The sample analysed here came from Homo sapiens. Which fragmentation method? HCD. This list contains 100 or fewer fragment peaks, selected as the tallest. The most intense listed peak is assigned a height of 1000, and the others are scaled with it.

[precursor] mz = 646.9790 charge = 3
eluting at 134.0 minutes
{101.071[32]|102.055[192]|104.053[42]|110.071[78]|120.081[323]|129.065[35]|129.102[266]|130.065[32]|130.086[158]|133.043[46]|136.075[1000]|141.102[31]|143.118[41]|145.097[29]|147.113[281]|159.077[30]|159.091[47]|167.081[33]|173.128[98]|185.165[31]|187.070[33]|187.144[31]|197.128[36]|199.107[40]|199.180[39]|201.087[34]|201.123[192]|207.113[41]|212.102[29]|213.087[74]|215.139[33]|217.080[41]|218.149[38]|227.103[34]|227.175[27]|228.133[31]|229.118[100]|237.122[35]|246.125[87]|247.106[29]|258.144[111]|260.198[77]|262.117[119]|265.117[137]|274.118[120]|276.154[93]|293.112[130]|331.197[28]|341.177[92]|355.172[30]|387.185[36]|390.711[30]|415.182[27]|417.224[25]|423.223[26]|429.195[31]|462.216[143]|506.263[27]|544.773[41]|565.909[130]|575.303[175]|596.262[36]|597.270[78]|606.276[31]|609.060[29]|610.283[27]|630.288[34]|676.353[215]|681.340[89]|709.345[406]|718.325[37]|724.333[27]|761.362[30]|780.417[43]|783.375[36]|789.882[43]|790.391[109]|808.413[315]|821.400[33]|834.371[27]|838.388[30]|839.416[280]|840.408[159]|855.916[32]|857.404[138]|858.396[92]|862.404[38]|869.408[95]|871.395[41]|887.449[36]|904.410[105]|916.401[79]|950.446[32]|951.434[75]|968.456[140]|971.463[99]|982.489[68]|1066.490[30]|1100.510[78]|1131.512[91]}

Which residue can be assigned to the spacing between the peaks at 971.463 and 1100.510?
The gap is 129.047, which matches glutamate (E), residue mass 129.043.

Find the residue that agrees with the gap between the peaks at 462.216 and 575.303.
The interval measures 113.087 and matches leucine or isoleucine (L/I), residue mass 113.084.

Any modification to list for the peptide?
Yes, list carbamidomethylation on C1.

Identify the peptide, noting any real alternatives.
C(+57.02)LGHAGLVYEYTLGEEK
Estimated probability: 99%
Runners-up: none

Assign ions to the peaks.
101.07,internal AG-CO
102.06,imm E
110.07,imm H
129.07,internal AG
129.10,y1-H2O
130.09,y1-NH3
133.04,a1
136.08,imm Y
147.11,y1
159.08,internal GE-CO
187.07,internal GE
187.14,internal TL-CO
197.13,internal TL-H2O
215.14,internal TL
237.12,internal YT-CO
246.13,a2
247.11,internal YT-H2O
258.14,y2-H2O
265.12,internal YT
274.12,b2
276.15,y2
293.11,internal YE
355.17,b7^2+
387.19,y3-H2O
429.20,internal LGEE
462.22,y4
575.30,y5
596.26,b6
676.35,y6
709.35,b7
780.42,a8
790.39,b8-H2O
808.41,b8
821.40,y7-H2O
839.42,y7
950.45,y8-H2O
951.43,y8-NH3
968.46,y8
971.46,b9
1100.51,b10
1131.51,y9

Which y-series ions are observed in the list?
y1, y2, y4, y5, y6, y7, y8 and y9.

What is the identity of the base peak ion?
The peak at m/z 136.075 is assigned to imm Y, which represents the immonium ion of tyrosine.

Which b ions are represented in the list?
b2, b6, b7, b8, b9 and b10.

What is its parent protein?
T-complex protein 1 subunit zeta (CCT6A, P40227), residues 343 to 359 (shared; other genes: 1).